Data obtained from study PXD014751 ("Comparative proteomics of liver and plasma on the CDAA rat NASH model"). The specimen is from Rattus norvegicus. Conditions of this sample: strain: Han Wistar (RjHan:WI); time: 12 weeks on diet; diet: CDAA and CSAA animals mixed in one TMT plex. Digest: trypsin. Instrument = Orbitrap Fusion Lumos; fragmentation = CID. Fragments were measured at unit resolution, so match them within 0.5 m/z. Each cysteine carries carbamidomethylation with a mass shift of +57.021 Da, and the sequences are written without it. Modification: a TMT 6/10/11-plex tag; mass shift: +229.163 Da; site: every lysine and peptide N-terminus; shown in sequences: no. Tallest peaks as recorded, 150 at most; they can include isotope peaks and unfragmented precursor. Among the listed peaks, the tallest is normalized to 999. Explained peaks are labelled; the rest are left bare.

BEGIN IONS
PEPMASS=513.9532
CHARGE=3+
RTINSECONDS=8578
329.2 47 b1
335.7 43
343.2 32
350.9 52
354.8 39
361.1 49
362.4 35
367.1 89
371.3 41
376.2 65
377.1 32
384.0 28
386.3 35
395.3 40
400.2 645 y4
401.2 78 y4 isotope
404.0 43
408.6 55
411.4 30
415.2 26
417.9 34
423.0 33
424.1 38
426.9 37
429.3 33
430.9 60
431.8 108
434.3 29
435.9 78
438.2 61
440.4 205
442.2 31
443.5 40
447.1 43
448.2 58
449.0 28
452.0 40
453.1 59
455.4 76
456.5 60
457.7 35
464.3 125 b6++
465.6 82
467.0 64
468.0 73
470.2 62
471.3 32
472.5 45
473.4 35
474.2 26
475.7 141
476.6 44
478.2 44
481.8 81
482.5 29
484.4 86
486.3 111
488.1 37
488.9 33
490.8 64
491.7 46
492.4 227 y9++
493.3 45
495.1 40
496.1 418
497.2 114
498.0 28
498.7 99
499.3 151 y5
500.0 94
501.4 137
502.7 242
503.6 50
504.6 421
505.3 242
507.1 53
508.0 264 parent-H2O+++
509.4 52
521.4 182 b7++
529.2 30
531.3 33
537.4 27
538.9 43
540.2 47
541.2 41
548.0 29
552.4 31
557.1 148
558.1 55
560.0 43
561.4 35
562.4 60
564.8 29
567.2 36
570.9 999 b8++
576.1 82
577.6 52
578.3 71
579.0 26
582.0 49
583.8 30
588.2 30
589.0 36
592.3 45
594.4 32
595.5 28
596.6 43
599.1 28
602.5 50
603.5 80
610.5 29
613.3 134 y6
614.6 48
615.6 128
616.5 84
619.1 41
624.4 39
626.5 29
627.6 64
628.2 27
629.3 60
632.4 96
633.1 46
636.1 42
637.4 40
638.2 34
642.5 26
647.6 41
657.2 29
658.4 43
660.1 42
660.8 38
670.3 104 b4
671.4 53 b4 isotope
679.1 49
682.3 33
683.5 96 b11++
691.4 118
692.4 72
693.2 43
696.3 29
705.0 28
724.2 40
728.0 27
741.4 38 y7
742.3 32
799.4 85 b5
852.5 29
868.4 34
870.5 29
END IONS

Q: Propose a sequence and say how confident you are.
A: VPMLEQNVPGAR (prob. 99%)

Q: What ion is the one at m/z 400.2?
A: m/z 400.2, ion y4, the last 4 residues (PGAR), charge 1+.

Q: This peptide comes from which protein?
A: Sulfotransferase 1B1 (Sult1b1, P52847), residues 79 to 90.

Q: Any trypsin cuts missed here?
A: No site was missed.

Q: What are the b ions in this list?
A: b1, b4, b5, b6, b7, b8 and b11.